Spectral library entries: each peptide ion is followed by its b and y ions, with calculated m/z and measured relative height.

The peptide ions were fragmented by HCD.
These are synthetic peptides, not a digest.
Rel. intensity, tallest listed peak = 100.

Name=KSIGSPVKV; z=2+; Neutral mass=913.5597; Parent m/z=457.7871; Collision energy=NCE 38
246.181|100 [y2] 473.272|62 [b5] 442.302|38 [y4] 786.472|35 [y8] 669.393|31 [b7]
586.356|15 [y6] 699.440|15 [y7] 216.134|12 [b2] 570.325|12 [b6] 118.086|8 [y1]
329.218|8 [b3] 529.334|8 [y5] 386.240|4 [b4] 797.488|4 [b8]

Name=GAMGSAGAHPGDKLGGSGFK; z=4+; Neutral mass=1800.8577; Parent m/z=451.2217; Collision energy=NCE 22
514.927|100 [y17^3+] 558.607|33 [y18^3+] 495.920|23 [y16^3+] 664.341|22 [y14^2+] 771.887|18 [y17^2+]
699.860|17 [y15^2+] 466.909|16 [y15^3+] 531.783|14 [y11^2+] 552.591|12 [b19^3+] 129.066|9 [b2]
743.376|9 [y16^2+] 443.230|7 [y14^3+] 665.362|7 [y7] 552.278|6 [y6] 600.312|5 [y12^2+]
260.106|3 [b3] 635.831|3 [y13^2+] 147.113|2 [y1] 317.128|2 [b4] 333.184|2 [y7^2+]
483.256|2 [y10^2+] 1062.558|2 [y11] 354.857|1 [y11^3+] 397.232|1 [y8^2+]

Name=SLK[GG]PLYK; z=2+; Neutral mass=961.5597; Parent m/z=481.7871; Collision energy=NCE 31
520.313|100 [y4] 762.451|70 [y5] 443.261|42 [b3] 310.176|35 [y2] 147.113|27 [y1]
201.123|22 [b2] 381.729|9 [y5^2+] 423.260|8 [y3] 438.271|6 [y6^2+] 653.398|3 [b5]
816.461|3 [b6] 875.535|2 [y6]

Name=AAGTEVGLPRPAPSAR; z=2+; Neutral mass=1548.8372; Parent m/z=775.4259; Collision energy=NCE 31
175.119|100 [y1] 560.833|100 [y11^2+] 598.331|52 [y6] 1375.733|39 [b15] 426.246|32 [y8^2+]
511.299|22 [y10^2+] 952.521|21 [b10] 704.389|18 [y14^2+] 430.193|15 [b5] 143.081|12 [b2]
301.151|12 [b4] 1120.611|11 [b12] 699.367|10 [b8] 430.241|9 [y4] 851.485|9 [y8]
246.156|8 [y2] 625.354|8 [y12^2+] 675.878|8 [y13^2+] 501.278|7 [y5]

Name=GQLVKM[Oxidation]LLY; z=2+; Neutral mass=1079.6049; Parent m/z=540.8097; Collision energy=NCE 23
182.081|100 [y1] 899.538|96 [b8] 786.454|88 [b7] 450.273|71 [b8^2+] 393.731|60 [b7^2+]
186.087|46 [b2] 895.532|44 [y7] 782.448|33 [y6] 299.171|27 [b3] 295.165|26 [y2]
683.380|24 [y5] 398.240|15 [b4] 448.270|9 [y7^2+] 673.370|6 [b6] 337.189|3 [b6^2+]
526.335|1 [b5] 555.285|1 [y4]

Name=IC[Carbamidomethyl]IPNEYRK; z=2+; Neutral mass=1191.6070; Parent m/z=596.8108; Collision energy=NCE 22
806.416|100 [y6] 274.122|63 [b2] 387.206|34 [b3] 919.500|25 [y7] 540.269|18 [y8^2+]
460.253|13 [y7^2+] 403.711|6 [y6^2+] 1079.530|3 [y8] 147.113|1 [y1] 466.277|1 [y3]
523.758|1 [b8^2+] 709.363|1 [y5]

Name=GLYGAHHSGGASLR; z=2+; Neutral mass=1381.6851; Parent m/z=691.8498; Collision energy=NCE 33
784.406|100 [y8] 647.347|75 [y7] 606.797|61 [y12^2+] 461.236|49 [y9^2+] 921.465|38 [y9]
525.265|33 [y11^2+] 599.294|31 [b6] 560.315|23 [y6] 1049.524|23 [y11] 175.119|19 [y1]
736.353|15 [b7] 392.707|14 [y8^2+] 496.755|10 [y10^2+] 663.339|8 [y13^2+] 391.198|7 [b4]
823.385|6 [b8] 992.502|6 [y10] 462.235|5 [b5] 1212.587|5 [y12] 171.113|4 [b2]
375.235|4 [y3] 503.294|4 [y5] 288.203|3 [y2] 334.176|3 [b3] 1008.465|3 [b11]
548.252|2 [b12^2+] 1095.497|2 [b12] 1208.581|2 [b13] 446.272|1 [y4] 880.406|1 [b9]
937.427|1 [b10]

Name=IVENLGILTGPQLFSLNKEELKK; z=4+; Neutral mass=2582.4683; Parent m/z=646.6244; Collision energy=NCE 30
866.486|100 [y15^2+] 815.962|75 [y14^2+] 787.451|49 [y13^2+] 923.028|41 [y16^2+] 739.435|27 [b7]
626.351|26 [b6] 525.303|19 [y13^3+] 213.160|15 [b2] 674.895|11 [y11^2+] 456.245|9 [b4]
577.993|9 [y15^3+] 1008.080|9 [y18^2+] 1088.631|9 [y9] 1235.699|8 [y10] 544.310|7 [y14^3+]
618.353|6 [y10^2+] 646.377|6 [y5] 979.570|6 [y17^2+] 569.329|5 [b5] 738.925|5 [y12^2+]
147.113|4 [y1] 275.208|4 [y2] 388.292|4 [y3] 544.819|4 [y9^2+] 888.515|4 [y7]
1348.783|4 [y11] 852.519|3 [b8] 1001.599|3 [y8] 342.202|2 [b3] 517.334|2 [y4]
615.688|1 [y16^3+]

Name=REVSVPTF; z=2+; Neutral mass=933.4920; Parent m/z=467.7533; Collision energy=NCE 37
571.320|100 [b5] 472.251|54 [b4] 166.086|32 [y1] 267.134|17 [y2] 364.187|12 [y3]
769.420|9 [b7] 286.151|4 [b2] 385.219|4 [b3]

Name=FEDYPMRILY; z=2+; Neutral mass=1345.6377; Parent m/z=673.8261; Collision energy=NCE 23
792.444|100 [y6] 1070.534|55 [y8] 392.145|43 [b3] 583.289|41 [b9^2+] 277.118|40 [b2]
1052.487|26 [b8] 526.747|24 [b8^2+] 1165.571|22 [b9] 182.081|21 [y1] 955.507|20 [y7]
555.209|18 [b4] 295.165|13 [y2] 939.403|7 [b7] 470.205|5 [b7^2+] 564.350|5 [y4]
695.391|5 [y5] 1199.577|4 [y9] 396.725|2 [y6^2+] 408.249|2 [y3] 478.257|2 [y7^2+]
600.292|1 [y9^2+] 652.261|1 [b5] 783.302|1 [b6]

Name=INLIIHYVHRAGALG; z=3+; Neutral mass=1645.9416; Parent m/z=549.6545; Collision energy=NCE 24
710.415|100 [y13^2+] 767.436|95 [y14^2+] 597.331|42 [y11^2+] 653.873|40 [y12^2+] 228.134|39 [b2]
544.320|29 [y6] 540.789|22 [y10^2+] 341.218|14 [b3] 729.920|10 [b13^2+] 189.123|9 [y2]
681.379|8 [y7] 780.448|6 [y8] 943.511|5 [y9] 454.302|3 [b4] 472.259|3 [y9^2+]
704.445|2 [b6] 786.462|2 [b14^2+] 1080.570|2 [y10]

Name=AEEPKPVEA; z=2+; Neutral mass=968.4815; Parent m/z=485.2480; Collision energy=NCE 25
201.087|100 [b2] 640.366|71 [y6] 751.398|38 [b7] 769.409|33 [y7] 330.130|23 [b3]
880.441|19 [b8] 415.219|13 [y4] 440.724|11 [b8^2+] 219.098|7 [y2] 543.314|5 [y5]
376.203|4 [b7^2+] 320.687|3 [y6^2+] 385.208|2 [y7^2+] 898.452|2 [y8] 449.729|1 [y8^2+]

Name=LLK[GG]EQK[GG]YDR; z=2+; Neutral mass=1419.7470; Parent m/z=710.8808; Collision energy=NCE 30
597.797|100 [y7^2+] 952.448|89 [y6] 654.339|56 [y8^2+] 1194.586|49 [y7] 823.406|36 [y5]
469.313|32 [b3] 695.347|24 [y4] 453.209|19 [y3] 175.119|15 [y1] 290.146|12 [y2]
227.175|11 [b2] 968.552|9 [b6]

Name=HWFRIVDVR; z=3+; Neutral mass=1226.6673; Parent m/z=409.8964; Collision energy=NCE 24
274.187|100 [y2] 477.751|83 [b7^2+] 545.811|52 [y8^2+] 452.772|18 [y7^2+] 324.146|10 [b2]
175.119|5 [y1] 314.161|4 [b4^2+] 389.214|4 [y3] 420.237|3 [b6^2+] 601.367|3 [y5]
488.283|2 [y4] 370.703|1 [b5^2+] 527.285|1 [b8^2+]